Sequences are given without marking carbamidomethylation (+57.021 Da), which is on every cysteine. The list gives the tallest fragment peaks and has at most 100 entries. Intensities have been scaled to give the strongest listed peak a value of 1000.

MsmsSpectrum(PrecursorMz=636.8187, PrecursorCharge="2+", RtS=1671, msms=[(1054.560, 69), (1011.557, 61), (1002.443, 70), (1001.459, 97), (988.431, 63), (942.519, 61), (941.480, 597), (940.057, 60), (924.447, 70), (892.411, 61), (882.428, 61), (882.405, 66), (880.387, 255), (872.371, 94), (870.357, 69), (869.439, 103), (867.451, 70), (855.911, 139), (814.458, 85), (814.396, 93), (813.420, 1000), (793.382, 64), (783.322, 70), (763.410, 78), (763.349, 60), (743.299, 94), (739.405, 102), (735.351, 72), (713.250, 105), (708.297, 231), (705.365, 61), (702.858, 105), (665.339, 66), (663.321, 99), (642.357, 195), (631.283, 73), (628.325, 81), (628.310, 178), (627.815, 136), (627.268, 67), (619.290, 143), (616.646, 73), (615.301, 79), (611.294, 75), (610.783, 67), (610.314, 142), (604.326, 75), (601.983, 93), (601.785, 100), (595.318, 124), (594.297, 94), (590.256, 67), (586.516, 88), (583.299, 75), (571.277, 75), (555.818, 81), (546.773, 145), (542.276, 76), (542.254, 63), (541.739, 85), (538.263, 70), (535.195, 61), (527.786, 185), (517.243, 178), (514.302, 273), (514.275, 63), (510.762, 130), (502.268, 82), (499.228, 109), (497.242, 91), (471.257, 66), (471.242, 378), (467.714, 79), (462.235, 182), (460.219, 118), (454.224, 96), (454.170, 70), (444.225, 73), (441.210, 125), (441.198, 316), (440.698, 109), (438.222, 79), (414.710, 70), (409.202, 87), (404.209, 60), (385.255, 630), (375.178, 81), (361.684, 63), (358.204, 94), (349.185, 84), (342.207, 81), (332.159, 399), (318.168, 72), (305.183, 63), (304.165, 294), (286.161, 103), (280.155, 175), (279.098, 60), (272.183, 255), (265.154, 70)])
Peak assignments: y3 +LPR at 385.255, y4 +E at 514.302, y5 +Q at 642.357, y7 +GN at 813.420, y8 +Q at 941.480, y8++ at 471.242, y9 +L at 1054.560, y9++ at 527.786, b2 +W[+31.9898]L at 332.159, b3 +Q at 460.219, b4 +G at 517.243, b5 +N at 631.283, b8 +QEL at 1001.459, y8-NH3 at 924.447, y8-H2O++ at 462.235, b4-H2O at 499.228, a2 at 304.165, p-H2O++ at 627.815, p-NH3++ at 628.310
Proposed sequence: W[+31.9898]LQGNQELPR, high
Mods: dioxidation on W1; Precursor mass error: -2.4 ppm; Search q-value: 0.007; Observed mass: 1271.623 Da; Order not fixed by the main ion series: P9-R10

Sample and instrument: The sample derives from Bos taurus. Experimental condition: material: feces; setting: rewilded free-ranging herd, forest and coastal foraging; extract: microbial cell protein, in-gel tryptic digest. Digestion of the proteins employed trypsin. Run on timsTOF Pro.